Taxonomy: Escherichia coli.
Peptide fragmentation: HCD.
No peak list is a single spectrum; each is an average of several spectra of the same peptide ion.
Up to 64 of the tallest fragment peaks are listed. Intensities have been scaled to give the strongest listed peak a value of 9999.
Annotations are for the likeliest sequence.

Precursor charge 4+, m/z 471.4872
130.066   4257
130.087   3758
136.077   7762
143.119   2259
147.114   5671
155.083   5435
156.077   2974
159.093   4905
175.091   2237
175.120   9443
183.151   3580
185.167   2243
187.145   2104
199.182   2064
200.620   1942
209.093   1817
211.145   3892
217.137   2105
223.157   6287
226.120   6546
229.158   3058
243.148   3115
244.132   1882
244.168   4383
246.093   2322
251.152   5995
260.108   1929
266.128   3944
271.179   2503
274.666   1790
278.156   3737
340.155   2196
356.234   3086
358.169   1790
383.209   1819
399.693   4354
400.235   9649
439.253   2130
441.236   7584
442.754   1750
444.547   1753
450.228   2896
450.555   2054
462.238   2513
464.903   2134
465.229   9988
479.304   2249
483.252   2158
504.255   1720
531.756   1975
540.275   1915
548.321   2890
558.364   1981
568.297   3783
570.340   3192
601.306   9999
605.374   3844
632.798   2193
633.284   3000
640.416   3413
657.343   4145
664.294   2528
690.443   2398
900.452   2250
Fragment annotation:
mz,ion
130.09,y1-NH3
147.11,y1
159.09,imm(W)
226.12,b2-NH3
243.15,b2
278.16,y2
356.23,b3
483.25,y9 2+
504.26,y4
531.76,y10-NH3 2+
540.28,y10 2+
601.31,y5
657.34,b5
900.45,b7-H2O
Assignment: NKIWDFNGGIHPPEMK [0.99]
Modified residues: none
Elemental formula: C86H127N23O23S
Intensity explained: 24%
Cleavages seen: 9 of 15
From protein: Ion-translocating oxidoreductase complex subunit C (rsxC, P77611)
Order not fixed by the main ion series: N1-K2, W4-D5, G8-H11, P13-E14